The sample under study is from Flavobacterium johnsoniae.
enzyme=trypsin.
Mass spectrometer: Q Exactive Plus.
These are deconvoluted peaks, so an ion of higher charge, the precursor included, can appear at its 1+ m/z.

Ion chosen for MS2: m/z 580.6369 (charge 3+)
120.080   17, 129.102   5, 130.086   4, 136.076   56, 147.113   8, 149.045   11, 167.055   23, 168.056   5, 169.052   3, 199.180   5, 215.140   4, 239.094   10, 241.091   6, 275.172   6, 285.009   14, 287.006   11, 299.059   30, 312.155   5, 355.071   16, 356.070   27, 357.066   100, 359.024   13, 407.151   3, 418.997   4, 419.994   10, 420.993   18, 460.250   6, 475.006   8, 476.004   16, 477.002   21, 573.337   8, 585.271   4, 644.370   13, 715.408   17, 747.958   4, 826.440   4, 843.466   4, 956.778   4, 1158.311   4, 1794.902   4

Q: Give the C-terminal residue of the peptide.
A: K, lysine.

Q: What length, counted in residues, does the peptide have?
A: Residue count: 16.

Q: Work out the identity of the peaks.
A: 129.102 (y1-H2O) | 130.086 (y1-NH3) | 136.076 (immonium Y) | 147.113 (y1) | 275.172 (y3) | 407.151 (b3) | 460.250 (y5) | 573.337 (y6) | 644.370 (y7) | 715.408 (y8) | 826.440 (y9-NH3) | 843.466 (y9)

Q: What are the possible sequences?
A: QYDLTIYQAAINAGAK, probability 0.99

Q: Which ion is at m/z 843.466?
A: What appears at m/z 843.466 is y9, namely the last 9 residues (QAAINAGAK), charge 1+.